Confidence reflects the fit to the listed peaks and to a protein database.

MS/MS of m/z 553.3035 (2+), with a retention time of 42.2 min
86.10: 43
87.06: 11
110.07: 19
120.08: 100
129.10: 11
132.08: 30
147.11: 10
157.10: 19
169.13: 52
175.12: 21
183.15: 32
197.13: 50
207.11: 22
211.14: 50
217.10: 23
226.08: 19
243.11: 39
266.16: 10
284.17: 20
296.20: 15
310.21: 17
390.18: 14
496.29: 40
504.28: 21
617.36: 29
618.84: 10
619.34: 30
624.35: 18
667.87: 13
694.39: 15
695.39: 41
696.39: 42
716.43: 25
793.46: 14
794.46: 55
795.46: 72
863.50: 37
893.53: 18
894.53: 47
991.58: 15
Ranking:
1. NQFVISLER	99%
Formula: C49H80N14O15; Calculated mass: 1104.5928 Da; Explained intensity: 31%; Bonds covered: 5 of 8; Species: Psylliodes chrysocephalus; Order not shown by the fragments: N1-Q2, S6-E8
Peak labels:
| m/z | ion |
|---|---|
| 86.10 | imm. L/I |
| 87.06 | a(1) |
| 120.08 | imm. F |
| 175.12 | y(1) |
| 226.08 | b(2)-NH3 |
| 243.11 | b(2) |
| 390.18 | b(3) |
| 504.28 | y(4) |
| 617.36 | y(5) |
| 716.43 | y(6) |
| 863.50 | y(7) |

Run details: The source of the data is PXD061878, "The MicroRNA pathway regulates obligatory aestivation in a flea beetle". Organism of origin: Psylliodes chrysocephalus. The study asks whether the microRNA pathway regulates obligatory summer dormancy (aestivation) in the cabbage stem flea beetle. Female adults fed dsRNA against Dicer-1 and Drosha, or control dsRNA against GFP, were sampled before aestivation (5 days) and during aestivation (15 days), with controls also at 30 days. Whole-body proteomes were compared by label-free quantification. Sample details: material: whole body, adult females (pool of 4). Digestion of the proteins employed trypsin. Instrument: Q Exactive; fragmentation: HCD.